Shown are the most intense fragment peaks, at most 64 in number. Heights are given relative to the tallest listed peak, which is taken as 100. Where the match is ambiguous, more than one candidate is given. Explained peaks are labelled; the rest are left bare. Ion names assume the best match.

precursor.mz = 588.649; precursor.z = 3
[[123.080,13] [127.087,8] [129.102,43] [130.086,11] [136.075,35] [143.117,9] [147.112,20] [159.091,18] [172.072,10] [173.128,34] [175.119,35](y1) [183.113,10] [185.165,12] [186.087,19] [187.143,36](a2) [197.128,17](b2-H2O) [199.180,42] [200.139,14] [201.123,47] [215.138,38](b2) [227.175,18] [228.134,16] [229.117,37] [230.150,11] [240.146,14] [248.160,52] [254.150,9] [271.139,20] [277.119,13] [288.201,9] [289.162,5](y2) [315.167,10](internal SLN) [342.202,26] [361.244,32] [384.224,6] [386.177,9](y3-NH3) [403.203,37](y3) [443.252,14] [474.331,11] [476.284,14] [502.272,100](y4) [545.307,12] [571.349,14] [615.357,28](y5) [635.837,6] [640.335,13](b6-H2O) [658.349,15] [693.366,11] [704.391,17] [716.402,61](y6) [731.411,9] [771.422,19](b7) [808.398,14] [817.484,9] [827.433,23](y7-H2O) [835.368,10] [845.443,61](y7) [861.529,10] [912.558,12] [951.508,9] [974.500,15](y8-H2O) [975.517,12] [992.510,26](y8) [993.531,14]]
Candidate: LTESLNIFETIVNNR at M+1
Conf.: probable
Modifications: none; Calculated monoisotopic mass: 1761.9261 Da; Matched intensity: 39%; Source protein: Guanine nucleotide-binding protein subunit alpha-13 (GNA13, Q14344); Position in protein: 265-279; Protein's organism: Homo sapiens

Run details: Sample species: Homo sapiens. Sample conditions: material: lung tissue; clinical group: lung adenocarcinoma tumor; method: nanoLC-MS/MS, Q Exactive Plus, data-dependent, label-free. The digest was prepared with trypsin. Peptides were fragmented with HCD.